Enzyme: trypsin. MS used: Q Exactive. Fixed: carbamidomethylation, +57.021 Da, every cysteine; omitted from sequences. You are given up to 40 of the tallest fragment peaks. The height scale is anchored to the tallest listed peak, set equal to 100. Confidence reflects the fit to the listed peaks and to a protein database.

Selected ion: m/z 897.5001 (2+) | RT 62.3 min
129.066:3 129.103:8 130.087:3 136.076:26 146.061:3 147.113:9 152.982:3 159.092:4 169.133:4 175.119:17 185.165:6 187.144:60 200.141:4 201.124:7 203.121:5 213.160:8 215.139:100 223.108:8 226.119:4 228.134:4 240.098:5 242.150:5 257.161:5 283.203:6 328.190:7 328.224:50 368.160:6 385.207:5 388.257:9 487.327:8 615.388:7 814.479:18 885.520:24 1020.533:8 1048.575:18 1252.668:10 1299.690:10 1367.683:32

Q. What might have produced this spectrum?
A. TLLVDGFYAAQQVLQK
Match confidence: 99%

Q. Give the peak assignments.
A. {"y1-H2O+": 129.103, "y1-NH3+": 130.087, "imm. Y": 136.076, "y1+": 147.113, "internal LV-CO": 185.165, "a2+": 187.144, "internal QV-CO": 200.141, "internal LV": 213.160, "b2+": 215.139, "internal QV": 228.134, "internal LQ": 242.150, "y2-H2O+": 257.161, "internal LVD": 328.190, "b3+": 328.224, "internal GFY": 368.160, "internal LVDG": 385.207, "y3+": 388.257, "y4+": 487.327, "y5+": 615.388, "y7+": 814.479, "y8+": 885.520, "y9+": 1048.575, "y11+": 1252.668, "y12+": 1367.683}

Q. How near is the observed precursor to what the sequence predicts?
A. The calculated m/z comes out at 897.4934, for an error of +7.4 ppm.

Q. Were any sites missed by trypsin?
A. No missed cleavages.

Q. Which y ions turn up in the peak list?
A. y1, y3, y4, y5, y7, y8, y9, y11 and y12.

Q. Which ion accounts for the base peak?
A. You are looking at b2+ at m/z 215.139, which corresponds to the first 2 residues (TL), charge 1+.